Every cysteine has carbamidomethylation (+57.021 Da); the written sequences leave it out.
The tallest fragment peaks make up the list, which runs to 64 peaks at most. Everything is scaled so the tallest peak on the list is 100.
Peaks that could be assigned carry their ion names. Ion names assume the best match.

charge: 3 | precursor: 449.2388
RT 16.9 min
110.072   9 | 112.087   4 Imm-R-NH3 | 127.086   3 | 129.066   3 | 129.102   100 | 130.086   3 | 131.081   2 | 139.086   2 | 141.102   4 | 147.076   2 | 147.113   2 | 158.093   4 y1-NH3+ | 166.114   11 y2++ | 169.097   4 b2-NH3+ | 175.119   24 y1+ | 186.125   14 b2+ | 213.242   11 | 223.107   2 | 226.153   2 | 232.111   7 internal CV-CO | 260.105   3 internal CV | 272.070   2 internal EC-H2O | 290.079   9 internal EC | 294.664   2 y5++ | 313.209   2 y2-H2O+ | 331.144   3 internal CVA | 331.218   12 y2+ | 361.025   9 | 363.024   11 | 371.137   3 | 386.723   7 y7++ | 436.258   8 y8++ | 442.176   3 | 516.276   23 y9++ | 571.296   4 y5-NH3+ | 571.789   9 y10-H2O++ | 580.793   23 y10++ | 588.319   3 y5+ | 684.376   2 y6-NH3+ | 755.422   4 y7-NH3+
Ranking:
  GKECVAIAADRR: 0.99
Modified residues: only the fixed ones
Formula: C54H96N20O18S
Calculated mass: 1344.6932 Da
Share of listed intensity explained: 52%
Cleavages seen: 7 of 11
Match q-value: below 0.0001
Protein match: Proteasome subunit beta (DPMN_057576, A0A9D4HEI1)
Organism: Dreissena polymorpha
Observed mass: 1344.695 Da

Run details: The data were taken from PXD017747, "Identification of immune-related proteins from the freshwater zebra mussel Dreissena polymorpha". The biological material was derived from Dreissena polymorpha. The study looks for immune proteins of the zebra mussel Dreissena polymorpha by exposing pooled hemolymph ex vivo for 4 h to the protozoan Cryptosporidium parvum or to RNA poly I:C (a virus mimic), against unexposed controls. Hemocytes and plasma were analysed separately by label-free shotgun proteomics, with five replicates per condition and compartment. Enzyme used for proteolysis: trypsin. Instrument for these spectra: Q Exactive HF.